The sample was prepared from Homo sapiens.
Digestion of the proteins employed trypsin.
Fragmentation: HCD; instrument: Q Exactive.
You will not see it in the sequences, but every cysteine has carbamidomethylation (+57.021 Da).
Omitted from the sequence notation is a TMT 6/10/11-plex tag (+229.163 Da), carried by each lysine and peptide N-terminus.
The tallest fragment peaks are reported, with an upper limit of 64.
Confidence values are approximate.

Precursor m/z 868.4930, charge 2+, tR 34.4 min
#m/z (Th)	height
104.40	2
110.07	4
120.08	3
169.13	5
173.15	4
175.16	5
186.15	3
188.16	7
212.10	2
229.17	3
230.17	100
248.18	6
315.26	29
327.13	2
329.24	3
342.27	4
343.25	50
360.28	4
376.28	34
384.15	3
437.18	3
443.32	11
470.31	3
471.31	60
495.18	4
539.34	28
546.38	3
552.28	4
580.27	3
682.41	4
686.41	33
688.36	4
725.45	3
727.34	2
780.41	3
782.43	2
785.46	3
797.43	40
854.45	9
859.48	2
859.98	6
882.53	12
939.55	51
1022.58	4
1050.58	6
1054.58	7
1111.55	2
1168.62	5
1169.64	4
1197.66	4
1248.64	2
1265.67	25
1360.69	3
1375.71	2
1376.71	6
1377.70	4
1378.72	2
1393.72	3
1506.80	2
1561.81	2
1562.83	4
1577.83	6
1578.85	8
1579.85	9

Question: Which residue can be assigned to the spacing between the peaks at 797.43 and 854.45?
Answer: With a residue mass of 57.02, glycine (G) matches the gap of 57.02.

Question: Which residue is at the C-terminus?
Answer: Residue: lysine (K).

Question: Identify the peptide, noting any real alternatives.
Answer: {"IQPNDGPVFYK": "99%"}

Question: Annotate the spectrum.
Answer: imm. F (120.08), internal-PN (212.10), tag ion (230.17), a1 (315.26), internal-PND (327.13), b1 (343.25), y1 (376.28), internal-PNDG (384.15), a2 (443.32), b2 (471.31), y2 (539.34), internal-PNDGPV (580.27), b4 (682.41), y3 (686.41), y10-H2O++ (688.36), b5-NH3 (780.41), b5 (797.43), b6 (854.45), precursor-H2O++ (859.48), precursor-NH3++ (859.98), y5 (882.53), y6 (939.55), a8 (1022.58), b8 (1050.58), y7 (1054.58), y8 (1168.62), y9-NH3 (1248.64), y9 (1265.67), y10-H2O (1375.71), y10-NH3 (1376.71), y10 (1393.72)

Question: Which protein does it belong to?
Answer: CB1 cannabinoid receptor-interacting protein 1 (CNRIP1, Q96F85), residues 16 to 26.

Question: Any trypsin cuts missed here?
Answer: No missed cleavages.

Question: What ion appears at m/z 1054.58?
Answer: The ion y7 accounts for m/z 1054.58: the last 7 residues (DGPVFYK), charge 1+.